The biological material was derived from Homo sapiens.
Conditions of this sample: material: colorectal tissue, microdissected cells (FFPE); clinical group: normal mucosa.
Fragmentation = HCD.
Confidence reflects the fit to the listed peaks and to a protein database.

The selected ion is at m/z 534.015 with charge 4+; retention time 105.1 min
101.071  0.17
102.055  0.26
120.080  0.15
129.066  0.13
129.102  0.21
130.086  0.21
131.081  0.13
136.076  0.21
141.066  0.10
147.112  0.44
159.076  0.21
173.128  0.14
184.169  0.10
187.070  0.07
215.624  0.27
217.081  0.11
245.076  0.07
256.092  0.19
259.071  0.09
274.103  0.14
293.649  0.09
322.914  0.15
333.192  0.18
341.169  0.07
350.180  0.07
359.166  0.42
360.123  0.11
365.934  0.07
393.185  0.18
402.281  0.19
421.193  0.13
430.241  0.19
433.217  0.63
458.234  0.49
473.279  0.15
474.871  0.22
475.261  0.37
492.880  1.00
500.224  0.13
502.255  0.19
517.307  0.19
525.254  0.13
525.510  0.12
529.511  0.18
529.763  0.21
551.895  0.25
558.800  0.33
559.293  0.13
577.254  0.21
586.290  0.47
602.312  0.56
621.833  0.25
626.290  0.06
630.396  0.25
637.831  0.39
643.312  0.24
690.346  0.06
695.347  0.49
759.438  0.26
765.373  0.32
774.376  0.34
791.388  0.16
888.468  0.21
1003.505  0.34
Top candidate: SRDVQGTDASLDEELDRVK 99%
Theoretical neutral mass: 2132.0346 Da
Bonds covered: 15 of 18
Protein's organism: Homo sapiens
Neutral mass: 2132.031 Da
Residues whose order the peaks leave open: S1-D3, R17-V18
Explained peaks:
Imm-Q: 101.07
Imm-E: 102.06
y1-H2O: 129.10
y1-NH3: 130.09
int GT-CO: 131.08
int GT-H2O: 141.07
y1: 147.11
int GT: 159.08
int DA: 187.07
int TD: 217.08
int DE: 245.08
int GTD-H2O: 256.09
int GTD: 274.10
b5^2+: 293.65
b3: 359.17
y3: 402.28
b8-H2O^2+: 421.19
a4: 430.24
b4: 458.23
b10-H2O^2+: 500.22
y8^2+: 502.26
y4: 517.31
precursor-H2O^4+: 529.51
precursor-NH3^4+: 529.76
y9^2+: 558.80
b5: 586.29
y10^2+: 602.31
b6-NH3: 626.29
y5: 630.40
y11^2+: 637.83
b6: 643.31
y12^2+: 695.35
y6: 759.44
y14-H2O^2+: 765.37
y14^2+: 774.38
y7: 888.47
y8: 1003.51